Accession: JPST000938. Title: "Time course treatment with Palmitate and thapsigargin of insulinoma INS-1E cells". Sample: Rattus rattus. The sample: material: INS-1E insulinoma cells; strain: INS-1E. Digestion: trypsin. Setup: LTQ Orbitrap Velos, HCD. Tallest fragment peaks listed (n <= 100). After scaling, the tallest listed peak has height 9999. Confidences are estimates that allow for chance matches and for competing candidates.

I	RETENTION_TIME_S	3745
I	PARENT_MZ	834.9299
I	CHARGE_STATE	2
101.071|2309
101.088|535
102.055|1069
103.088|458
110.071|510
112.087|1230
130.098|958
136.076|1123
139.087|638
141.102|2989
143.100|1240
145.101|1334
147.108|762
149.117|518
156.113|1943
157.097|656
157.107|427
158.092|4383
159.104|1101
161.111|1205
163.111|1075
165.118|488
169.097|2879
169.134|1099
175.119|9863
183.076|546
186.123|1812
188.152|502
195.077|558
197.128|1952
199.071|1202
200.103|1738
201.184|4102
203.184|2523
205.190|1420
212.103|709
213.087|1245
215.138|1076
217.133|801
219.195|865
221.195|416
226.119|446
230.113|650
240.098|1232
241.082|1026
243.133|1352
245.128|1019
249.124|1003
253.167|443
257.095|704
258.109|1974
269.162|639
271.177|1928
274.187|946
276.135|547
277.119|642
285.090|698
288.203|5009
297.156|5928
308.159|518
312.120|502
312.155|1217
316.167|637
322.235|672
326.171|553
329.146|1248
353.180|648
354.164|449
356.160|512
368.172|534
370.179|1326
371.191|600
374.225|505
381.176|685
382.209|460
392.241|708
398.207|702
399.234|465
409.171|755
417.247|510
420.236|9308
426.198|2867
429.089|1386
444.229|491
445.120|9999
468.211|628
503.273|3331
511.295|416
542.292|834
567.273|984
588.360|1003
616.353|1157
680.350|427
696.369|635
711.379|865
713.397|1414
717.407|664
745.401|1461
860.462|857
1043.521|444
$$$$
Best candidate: (+304.21)-DM(+15.99)LEFPAQELR
P(correct): 99%
Mods: an iTRAQ 8-plex tag on the N-terminus and oxidation on M2 | Monoisotopic mass: 1667.8496 Da | Explained intensity: 42% | Protein: Transcription elongation factor SPT5 (Supt5h, A0A8I5ZR84) | Order not fixed by the main ion series: A7-Q8
Fragment annotation: Imm-Q at 101.071, Imm-E at 102.055, Imm-R-NH3 at 112.087, y1-H2O+ at 157.107, y1-NH3+ at 158.092, y1+ at 175.119, y2-NH3+ at 271.177, y2+ at 288.203, internal PAQ at 297.156, internal FPA at 316.167, internal AQE at 329.146, internal QEL-H2O at 353.180, internal QEL at 371.191, a1+ at 392.241, y3-H2O+ at 399.234, y3+ at 417.247, b1+ at 420.236, internal PAQE at 426.198, internal FPAQ at 444.229, b2-CH4SO+ at 503.273, b2+ at 567.273, y5+ at 616.353, b3+ at 680.350, y6-NH3+ at 696.369, y6+ at 713.397, b4-CH4SO+ at 745.401, y7+ at 860.462